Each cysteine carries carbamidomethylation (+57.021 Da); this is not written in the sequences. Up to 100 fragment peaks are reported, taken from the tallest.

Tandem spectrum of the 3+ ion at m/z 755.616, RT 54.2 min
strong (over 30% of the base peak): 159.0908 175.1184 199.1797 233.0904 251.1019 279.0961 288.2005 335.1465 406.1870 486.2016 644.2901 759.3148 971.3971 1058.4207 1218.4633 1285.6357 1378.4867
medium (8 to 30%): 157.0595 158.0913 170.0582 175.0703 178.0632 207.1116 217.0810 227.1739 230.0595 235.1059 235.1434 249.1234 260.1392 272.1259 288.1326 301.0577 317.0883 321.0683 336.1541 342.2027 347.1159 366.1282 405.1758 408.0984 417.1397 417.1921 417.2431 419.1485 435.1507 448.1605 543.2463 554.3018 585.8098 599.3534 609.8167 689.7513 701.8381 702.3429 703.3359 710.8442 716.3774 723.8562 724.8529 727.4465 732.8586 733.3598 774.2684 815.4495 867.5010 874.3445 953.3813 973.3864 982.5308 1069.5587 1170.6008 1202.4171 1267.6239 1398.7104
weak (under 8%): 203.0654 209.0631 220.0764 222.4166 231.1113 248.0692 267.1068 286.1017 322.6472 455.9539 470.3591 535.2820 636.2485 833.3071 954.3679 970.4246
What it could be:
1. YDSSFTWCCSPN[+0.9840]DTHACR (99%)
Molecular formula: C93H129N27O34S3 | Monoisotopic mass: 2263.8357 Da | Intensity explained: 57% | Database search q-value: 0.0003 | Measured neutral mass: 2263.826 Da | Residues the ladder does not order: Y1-D2, S4-F5, T6-W7
Ions assigned:
175.1184	y1
335.1465	y2
406.1870	y3
543.2463	y4
272.1259	y4++
644.2901	y5
322.6472	y5++
759.3148	y6
874.3445	y7
971.3971	y8
486.2016	y8++
1058.4207	y9
1218.4633	y10
1378.4867	y11
689.7513	y11++
833.3071	y13++
279.0961	b2
366.1282	b3
158.0913	y1-NH3
953.3813	y8-H2O
954.3679	y8-NH3
774.2684	y12-NH3++
435.1507	b4-H2O
251.1019	a2
157.0595	SS-H2O internal
175.0703	SS internal
203.0654	DS internal
207.1116	SF-CO internal
217.0810	DT internal
220.0764	CS-CO internal
230.0595	CS-H2O internal
231.1113	FT-H2O internal
235.1059	SF internal
248.0692	CS internal
249.1234	FT internal
260.1392	TW-CO internal
288.1326	TW internal
321.0683	CC internal
336.1541	SFT internal
347.1159	WC internal
408.0984	CCS internal
448.1605	TWC internal
159.0908	imm(W)

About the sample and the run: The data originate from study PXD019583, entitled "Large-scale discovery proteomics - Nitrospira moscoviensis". Biological source: Nitrospira moscoviensis. Recorded for this sample: run type: fraction series; strain: M-1; genome: NZ_CP011801.1; material: cells; medium: NOB mineral salts medium with nitrite; setting: membrane bioreactor, steady state; extract: soluble protein fraction, high pH reversed-phase fractionated; fraction: high pH fraction 4. Enzymatic digestion was performed using trypsin. Mass spectrometer used: Q Exactive.